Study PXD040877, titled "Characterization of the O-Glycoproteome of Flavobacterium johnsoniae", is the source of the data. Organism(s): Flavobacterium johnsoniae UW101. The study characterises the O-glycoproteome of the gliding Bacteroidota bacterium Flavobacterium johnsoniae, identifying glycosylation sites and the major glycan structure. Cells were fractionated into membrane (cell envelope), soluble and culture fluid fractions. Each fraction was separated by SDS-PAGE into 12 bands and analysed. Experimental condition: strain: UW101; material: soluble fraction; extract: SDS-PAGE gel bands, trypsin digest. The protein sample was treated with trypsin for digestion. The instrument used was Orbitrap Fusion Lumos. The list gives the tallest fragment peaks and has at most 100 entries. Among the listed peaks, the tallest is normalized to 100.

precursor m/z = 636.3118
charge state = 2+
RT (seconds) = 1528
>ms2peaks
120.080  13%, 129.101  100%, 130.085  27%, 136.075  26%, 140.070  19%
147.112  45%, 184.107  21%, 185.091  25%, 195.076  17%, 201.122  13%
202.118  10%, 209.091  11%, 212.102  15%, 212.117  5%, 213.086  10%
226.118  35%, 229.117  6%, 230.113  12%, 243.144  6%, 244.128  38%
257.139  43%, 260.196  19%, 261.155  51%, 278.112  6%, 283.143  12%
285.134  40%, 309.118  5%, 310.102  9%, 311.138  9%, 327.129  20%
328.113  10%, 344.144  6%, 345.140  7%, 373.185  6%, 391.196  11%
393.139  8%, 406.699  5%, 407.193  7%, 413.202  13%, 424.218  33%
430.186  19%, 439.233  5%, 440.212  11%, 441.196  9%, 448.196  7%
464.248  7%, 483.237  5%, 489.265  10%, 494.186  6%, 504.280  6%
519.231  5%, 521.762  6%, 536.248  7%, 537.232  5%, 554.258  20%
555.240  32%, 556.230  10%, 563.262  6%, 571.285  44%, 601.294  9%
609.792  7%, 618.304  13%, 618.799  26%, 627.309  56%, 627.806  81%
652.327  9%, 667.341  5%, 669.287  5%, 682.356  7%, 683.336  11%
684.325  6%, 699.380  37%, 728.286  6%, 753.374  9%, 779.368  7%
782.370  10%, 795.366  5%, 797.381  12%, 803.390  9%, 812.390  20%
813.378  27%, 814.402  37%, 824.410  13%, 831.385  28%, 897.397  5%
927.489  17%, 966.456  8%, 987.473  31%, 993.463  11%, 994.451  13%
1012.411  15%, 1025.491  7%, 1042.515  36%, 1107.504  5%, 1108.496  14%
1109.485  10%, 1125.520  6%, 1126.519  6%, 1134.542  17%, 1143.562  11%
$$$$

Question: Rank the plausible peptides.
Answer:
- QTDLDKFYNK | confident

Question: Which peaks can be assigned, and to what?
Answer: 129.101 is y(1)-H2O, 627.806 is p-NH3²⁺, 627.309 is p-H2O²⁺, 261.155 is y(2), 147.112 is y(1), 571.285 is y(4), 244.128 is y(2)-NH3, 814.402 is y(6), 699.380 is y(5), 1042.515 is y(8), 424.218 is y(3), 555.240 is b(5)-H2O, 831.385 is b(7)-NH3, 130.085 is y(1)-NH3, 136.075 is immonium Y, 554.258 is y(4)-NH3, 327.129 is b(3)-H2O, 927.489 is y(7), 212.102 is b(2)-H2O, 1108.496 is b(9)-NH3, 994.451 is b(8)-NH3, 120.080 is immonium F, 201.122 is internal DL-CO, 797.381 is y(6)-NH3, 283.143 is internal FY-CO, 230.113 is b(2), 1143.562 is y(9), 440.212 is b(4)-H2O, 391.196 is internal DKF, 683.336 is b(6)-H2O, 993.463 is b(8)-H2O, 202.118 is a(2), 213.086 is b(2)-NH3, 328.113 is b(3)-NH3, 441.196 is b(4)-NH3, 311.138 is internal FY, 464.248 is y(7)²⁺, 1025.491 is y(8)-NH3, 345.140 is b(3), 407.193 is y(3)-NH3, 682.356 is y(5)-NH3, 278.112 is internal YN, 563.262 is b(9)²⁺, 344.144 is internal DLD, 1126.519 is b(9) isotope, 243.144 is y(2)-H2O, 1125.520 is b(9), 229.117 is internal DL, 504.280 is internal LDKF, 521.762 is y(8)²⁺, 1107.504 is b(9)-H2O, 439.233 is internal KFY
Further peaks fit a co-eluting peptide: HFYATYGGDIK, charge 2, m/z 636.30; its peaks: 260.196 is y(2), 285.134 is b(2), 448.196 is b(3), 489.265 is y(5), 519.231 is b(4), 652.327 is y(6), 753.374 is y(7), 824.410 is y(8), 987.473 is y(9), 1012.411 is b(9), 1134.542 is y(10)